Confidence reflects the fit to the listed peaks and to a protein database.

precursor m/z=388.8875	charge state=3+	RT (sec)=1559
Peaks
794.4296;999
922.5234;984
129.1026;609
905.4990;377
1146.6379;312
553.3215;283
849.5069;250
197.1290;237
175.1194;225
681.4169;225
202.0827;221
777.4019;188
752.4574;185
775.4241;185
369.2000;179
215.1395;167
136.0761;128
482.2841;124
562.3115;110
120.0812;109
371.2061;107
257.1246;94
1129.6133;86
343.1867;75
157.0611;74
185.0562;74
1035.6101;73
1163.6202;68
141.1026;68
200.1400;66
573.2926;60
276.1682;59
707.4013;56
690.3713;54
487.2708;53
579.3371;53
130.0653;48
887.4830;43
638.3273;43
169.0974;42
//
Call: EIKSQFRTR
Confidence in the match: 0.99
Precursor error: -0.4 ppm
Intensity explained: 47%
Backbone bonds with an ion: 7 of 8
Protein: Dystrophia myotonica WD repeat-containing protein (DMWD, Q09019)
Measured neutral mass: 1163.641 Da
Annotated peaks: F immonium at 120.0812, y(1) at 175.1194, a(2) at 215.1395, y(2) at 276.1682, y(4)-NH3 at 562.3115, y(4) at 579.3371, y(5)-NH3 at 690.3713, y(5) at 707.4013, y(6)-NH3 at 777.4019, y(6) at 794.4296, y(7)-NH3 at 905.4990, y(7) at 922.5234, y(8) at 1035.6101

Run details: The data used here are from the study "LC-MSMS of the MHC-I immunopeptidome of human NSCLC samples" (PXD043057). The sample comes from Homo sapiens. Conditions of this sample: material: lung tumor tissue; clinical group: non-small cell lung carcinoma; extract: MHC class I immunoprecipitation (W6/32), eluted peptides. Peptides analyzed as is, no protease digest. Instrument = orbitrap.